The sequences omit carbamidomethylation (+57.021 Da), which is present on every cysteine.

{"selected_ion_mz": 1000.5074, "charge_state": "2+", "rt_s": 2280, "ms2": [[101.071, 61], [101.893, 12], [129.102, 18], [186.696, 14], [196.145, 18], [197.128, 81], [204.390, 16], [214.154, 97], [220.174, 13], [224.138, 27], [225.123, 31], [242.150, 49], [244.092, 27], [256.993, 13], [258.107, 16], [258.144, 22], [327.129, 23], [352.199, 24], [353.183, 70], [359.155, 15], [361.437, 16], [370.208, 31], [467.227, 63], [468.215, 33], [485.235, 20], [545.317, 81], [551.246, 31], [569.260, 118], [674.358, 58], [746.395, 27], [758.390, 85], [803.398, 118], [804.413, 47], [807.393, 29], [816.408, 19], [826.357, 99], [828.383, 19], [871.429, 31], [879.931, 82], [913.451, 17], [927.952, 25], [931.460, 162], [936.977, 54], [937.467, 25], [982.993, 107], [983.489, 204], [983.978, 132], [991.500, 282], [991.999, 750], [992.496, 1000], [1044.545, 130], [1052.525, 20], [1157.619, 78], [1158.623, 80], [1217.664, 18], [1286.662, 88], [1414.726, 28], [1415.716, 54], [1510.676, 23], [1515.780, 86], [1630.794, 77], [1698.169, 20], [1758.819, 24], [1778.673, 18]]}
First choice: QLQDTQELLQEENRQK [secure, 99%]
Modifications: none
Chemical formula: C82H138N26O32
Error: +1.6 ppm
Share of listed intensity explained: 79%
Source protein: Myosin-9 (MYH9, P35579)
Location: 1309-1324
Organism: Homo sapiens
Observed mass: 1999.000 Da
Order taken from the database: Q1-L2, N13-K16
Explained peaks: 101.07: a1 | 129.10: y1-H2O | 214.15: a2 | 224.14: b2-H2O | 225.12: b2-NH3 | 242.15: b2 | 244.09: internal QD | 258.11: internal QE | 258.14: y2-NH3 | 352.20: b3-H2O | 353.18: b3-NH3 | 359.16: internal TQE | 370.21: b3 | 467.23: b4-H2O | 485.24: b4 | 545.32: y4 | 569.26: b5-NH3 | 674.36: y5 | 758.39: y12 2+ | 803.40: y6 | 807.39: y13-NH3 2+ | 826.36: b7-NH3 | 871.43: y14-NH3 2+ | 879.93: y14 2+ | 913.45: y7-H2O | 927.95: y15-NH3 2+ | 931.46: y7 | 991.50: precursor-H2O 2+ | 992.00: precursor-NH3 2+ | 992.50: precursor-NH3 2+ iso1 | 1044.55: y8 | 1052.53: b9-NH3 | 1157.62: y9 | 1158.62: y9 iso1 | 1286.66: y10 | 1414.73: y11 | 1515.78: y12 | 1630.79: y13

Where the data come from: The biological material was derived from Homo sapiens. Sample details: method: Q Exactive, LC-MS/MS. Method used for fragmentation: HCD.